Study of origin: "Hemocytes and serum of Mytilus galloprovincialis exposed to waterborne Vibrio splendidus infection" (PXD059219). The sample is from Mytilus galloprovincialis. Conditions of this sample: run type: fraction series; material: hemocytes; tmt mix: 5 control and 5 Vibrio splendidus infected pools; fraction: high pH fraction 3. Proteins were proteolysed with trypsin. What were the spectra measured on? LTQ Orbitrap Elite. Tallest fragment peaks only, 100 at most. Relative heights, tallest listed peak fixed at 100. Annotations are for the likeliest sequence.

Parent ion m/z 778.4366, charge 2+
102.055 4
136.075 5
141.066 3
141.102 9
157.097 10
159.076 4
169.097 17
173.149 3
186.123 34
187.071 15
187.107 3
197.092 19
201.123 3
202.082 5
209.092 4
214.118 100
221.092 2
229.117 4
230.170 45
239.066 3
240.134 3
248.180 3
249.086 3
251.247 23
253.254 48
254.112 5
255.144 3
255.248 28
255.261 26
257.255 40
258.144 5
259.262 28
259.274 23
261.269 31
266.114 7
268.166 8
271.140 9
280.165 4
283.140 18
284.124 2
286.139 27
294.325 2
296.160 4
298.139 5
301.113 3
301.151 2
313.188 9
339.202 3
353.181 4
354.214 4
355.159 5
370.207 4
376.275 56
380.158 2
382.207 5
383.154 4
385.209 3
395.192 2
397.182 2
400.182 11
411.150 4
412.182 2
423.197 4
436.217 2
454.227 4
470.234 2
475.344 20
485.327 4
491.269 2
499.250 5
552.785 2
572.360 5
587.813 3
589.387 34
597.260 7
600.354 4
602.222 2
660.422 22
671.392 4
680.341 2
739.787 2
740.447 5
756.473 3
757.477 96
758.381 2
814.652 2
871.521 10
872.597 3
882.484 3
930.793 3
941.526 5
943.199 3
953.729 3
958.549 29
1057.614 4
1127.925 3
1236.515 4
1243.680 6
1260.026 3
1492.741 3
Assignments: imm(E) 102.055, int. PA-CO 141.102, int. VG 157.097, int. GE-CO 159.076, int. PA 169.097, a(2) 186.123, int. GE 187.071, int. VS 187.107, b(2)-NH3 197.092, int. EV-CO 201.123, int. SN 202.082, b(2) 214.118, int. EV 229.117, cleaved tag 230.170, int. NVG 271.140, int. NPA 283.140, int. VGE 286.139, b(3)-NH3 296.160, int. VSN 301.151, b(3) 313.188, b(4)-NH3 353.181, b(4) 370.207, y(1) 376.275, int. PANV 382.207, int. VGEV 385.209, int. NPAN 397.182, int. NVGE 400.182, y(2) 475.344, b(5) 499.250, y(3)-NH3 572.360, y(3) 589.387, y(4) 660.422, y(5)-NH3 740.447, y(5) 757.477, y(6) 871.521, y(7)-NH3 941.526, y(7) 958.549, y(8) 1057.614, y(10) 1243.680
Candidates:
1) VNVGEVSNPANVK[+229.1629] 0.99
Elemental formula: C64[13C]4H115N18[15N]O22; Cleavages seen: 11 of 12; Organism: Mytilus galloprovincialis; Residues the ladder does not order: V1-N2